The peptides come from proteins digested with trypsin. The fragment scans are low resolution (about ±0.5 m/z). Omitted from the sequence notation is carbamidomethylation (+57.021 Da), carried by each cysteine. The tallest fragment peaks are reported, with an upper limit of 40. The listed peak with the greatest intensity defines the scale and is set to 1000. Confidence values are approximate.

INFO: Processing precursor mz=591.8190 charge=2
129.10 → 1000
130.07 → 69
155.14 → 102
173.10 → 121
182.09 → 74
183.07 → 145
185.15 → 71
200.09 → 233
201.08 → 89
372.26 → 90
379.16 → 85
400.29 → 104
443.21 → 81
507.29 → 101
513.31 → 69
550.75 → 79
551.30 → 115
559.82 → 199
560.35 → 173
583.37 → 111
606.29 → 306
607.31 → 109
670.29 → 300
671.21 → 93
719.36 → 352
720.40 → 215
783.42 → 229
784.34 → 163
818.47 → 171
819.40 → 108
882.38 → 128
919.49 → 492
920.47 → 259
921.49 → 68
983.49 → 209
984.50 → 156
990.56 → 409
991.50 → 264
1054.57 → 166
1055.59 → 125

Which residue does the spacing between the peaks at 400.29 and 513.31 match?
A residue mass of 113.08, that of leucine or isoleucine (L/I), matches the observed gap of 113.02.

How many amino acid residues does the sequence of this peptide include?
A total of 10 residues.

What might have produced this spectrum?
KATVLYQGM(ox)R (prob. 99%)

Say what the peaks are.
- 182.09: b2-H2O
- 183.07: b2-NH3
- 200.09: b2
- 372.26: a4
- 379.16: y3
- 400.29: b4
- 507.29: y4
- 513.31: b5
- 670.29: y5
- 671.21: y5 isotope
- 783.42: y6
- 882.38: y7
- 983.49: y8
- 984.50: y8 isotope
- 990.56: b9-H2O
- 1054.57: y9
- 1055.59: y9 isotope

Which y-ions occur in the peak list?
y3, y4, y5, y6, y7, y8 and y9.

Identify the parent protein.
Beta-2-glycoprotein 1 (Apoh, Q01339), residues 270 to 279; it is shared, with other genes numbering 1.